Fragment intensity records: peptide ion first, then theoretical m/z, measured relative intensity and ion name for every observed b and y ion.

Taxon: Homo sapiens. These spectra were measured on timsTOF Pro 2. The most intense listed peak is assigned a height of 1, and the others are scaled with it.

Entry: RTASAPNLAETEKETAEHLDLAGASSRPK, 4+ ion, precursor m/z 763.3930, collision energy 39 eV
1) 244.166,0.22 y2+
2) 258.156,0.29 b2+
3) 400.267,0.42 y3+
4) 406.225,0.95 b8++
5) 416.225,0.40 b4+
6) 441.743,0.37 b9++
7) 487.262,0.56 b5+
8) 506.265,0.29 b10++
9) 556.788,0.22 b11++
10) 557.814,0.59 y11++
11) 574.331,0.23 y5+
12) 626.344,0.51 y12++
13) 645.368,0.34 y6+
14) 685.357,0.48 b13++
15) 690.865,0.39 y13++
16) 698.358,0.38 b7+
17) 702.389,0.51 y7+
18) 726.384,0.39 y14++
19) 749.878,0.36 b14++
20) 773.426,1.00 y8+
21) 776.908,0.53 y15++
22) 811.442,0.28 b8+
23) 835.921,0.37 b16++
24) 841.429,0.51 y16++
25) 882.479,0.41 b9+
26) 886.510,0.52 y9+
27) 900.442,0.46 b17++
28) 968.972,0.37 b18++
29) 969.998,0.43 y18++
30) 1001.537,0.36 y10+
31) 1011.522,0.39 b10+
32) 1020.521,0.72 y19++
33) 1025.514,0.36 b19++
34) 1085.043,0.56 y20++
35) 1114.621,0.32 y11+
36) 1120.561,0.56 y21++
37) 1139.569,0.49 b21++
38) 1234.125,0.42 y23++
39) 1241.612,0.18 b12+
40) 1452.726,0.27 b28++

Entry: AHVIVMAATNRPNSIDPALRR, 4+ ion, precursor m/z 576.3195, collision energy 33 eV
1) 209.103,1.00 b2+
2) 306.701,0.86 y5++
3) 308.172,0.51 b3+
4) 421.256,0.51 b4+
5) 515.341,0.52 y4+
6) 521.294,0.83 y9++
7) 582.819,0.42 b11++
8) 612.394,0.26 y5+
9) 651.365,0.07 b6+
10) 722.402,0.29 b7+
11) 727.421,0.34 y6+
12) 788.425,0.13 b15++
13) 790.934,0.78 y14++
14) 826.453,0.52 y15++
15) 891.973,0.35 y16++
16) 941.507,0.48 y17++

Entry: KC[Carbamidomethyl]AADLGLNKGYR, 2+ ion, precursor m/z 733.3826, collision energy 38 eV
1) 546.234,0.43 b5+
2) 637.342,0.64 y5+
3) 659.318,0.10 b6+
4) 807.447,0.21 y7+
5) 920.531,0.76 y8+
6) 1035.558,0.60 y9+
7) 1106.595,0.46 y10+
8) 1128.583,0.66 b11+
9) 1177.632,1.00 y11+
10) 1337.663,0.50 y12+

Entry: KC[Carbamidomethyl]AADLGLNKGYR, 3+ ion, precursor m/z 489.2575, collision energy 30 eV
1) 262.153,0.59 y4++
2) 319.174,0.62 y5++
3) 330.163,0.37 b6++
4) 338.182,0.80 y2+
5) 395.204,0.16 y3+
6) 404.227,0.85 y7++
7) 431.207,0.59 b4+
8) 460.769,0.60 y8++
9) 518.283,0.47 y9++
10) 523.299,0.75 y4+
11) 546.234,0.55 b5+
12) 553.801,0.72 y10++
13) 589.320,0.99 y11++
14) 637.342,0.87 y5+
15) 659.318,0.45 b6+
16) 669.335,1.00 y12++
17) 716.340,0.55 b7+
18) 750.426,0.61 y6+
19) 807.447,0.59 y7+
20) 829.424,0.29 b8+
21) 920.531,0.86 y8+
22) 943.467,0.17 b9+
23) 1035.558,0.33 y9+
24) 1106.595,0.14 y10+
25) 1177.632,0.35 y11+

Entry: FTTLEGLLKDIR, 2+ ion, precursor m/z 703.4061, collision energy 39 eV
1) 288.203,0.74 y2+
2) 403.230,0.40 y3+
3) 463.255,0.57 b4+
4) 531.325,0.63 y4+
5) 644.409,0.38 y5+
6) 757.493,1.00 y6+
7) 814.515,0.55 y7+
8) 875.487,0.07 b8+
9) 943.557,0.76 y8+
10) 1056.641,0.34 y9+
11) 1118.609,0.62 b10+
12) 1157.689,0.17 y10+
13) 1258.737,0.18 y11+

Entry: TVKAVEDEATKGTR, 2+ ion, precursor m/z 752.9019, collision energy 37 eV
1) 329.218,0.54 b3+
2) 333.188,0.93 y3+
3) 400.255,0.97 b4+
4) 461.283,0.77 y4+
5) 499.324,1.00 b5+
6) 562.331,0.94 y5+
7) 628.366,0.24 b6+
8) 633.368,0.17 y6+
9) 743.393,0.43 b7+
10) 762.410,0.60 y7+
11) 872.436,0.52 b8+
12) 877.437,0.54 y8+
13) 1006.480,0.19 y9+
14) 1044.521,0.56 b10+
15) 1105.548,0.64 y10+
16) 1172.616,0.30 b11+
17) 1176.585,0.57 y11+
18) 1304.680,0.43 y12+

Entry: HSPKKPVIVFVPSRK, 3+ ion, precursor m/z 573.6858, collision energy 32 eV
1) 387.735,1.00 b7++
2) 390.246,0.59 y3+
3) 416.756,0.86 y7++
4) 444.277,0.33 b8++
5) 487.299,0.63 y4+
6) 493.811,0.74 b9++
7) 567.345,0.93 b10++
8) 586.367,0.62 y5+
9) 616.879,0.90 b11++
10) 733.436,0.37 y6+
11) 747.980,0.56 y13++
12) 791.496,0.66 y14++
13) 832.504,0.89 y7+
14) 887.546,0.36 b8+
15) 945.588,0.65 y8+
16) 986.615,0.47 b9+
17) 1141.709,0.34 y10+

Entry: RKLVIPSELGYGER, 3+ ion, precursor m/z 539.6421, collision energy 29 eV
1) 361.183,0.28 y3+
2) 398.287,0.05 b3+
3) 455.717,0.23 y8++
4) 462.287,0.31 b8++
5) 497.356,0.22 b4+
6) 504.243,0.62 y9++
7) 518.829,0.26 b9++
8) 524.246,0.26 y4+
9) 547.340,0.15 b10++
10) 560.785,0.16 y10++
11) 581.268,0.36 y5+
12) 610.440,1.00 b5+
13) 666.862,0.12 y12++
14) 694.352,0.26 y6+
15) 794.525,0.14 b7+
16) 823.394,0.36 y7+
17) 910.427,0.19 y8+
18) 923.567,0.18 b8+
19) 1007.479,0.09 y9+
20) 1036.651,0.12 b9+
21) 1093.673,0.11 b10+

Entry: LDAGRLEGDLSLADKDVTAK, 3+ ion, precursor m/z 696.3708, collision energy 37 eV
1) 300.155,1.00 b3+
2) 580.830,0.96 y11++
3) 626.362,0.73 b6+
4) 656.349,0.85 b13++
5) 731.375,0.77 y14++
6) 755.405,0.11 b7+
7) 776.415,0.93 y7+
8) 812.426,0.49 b8+
9) 835.423,0.83 b16++
10) 847.452,0.68 y8+
11) 927.453,0.90 b9+
12) 935.481,0.85 b18++
13) 960.536,0.24 y9+
14) 987.511,0.77 y19++
15) 1040.537,0.63 b10+
16) 1047.568,0.51 y10+
17) 1311.690,0.25 b13+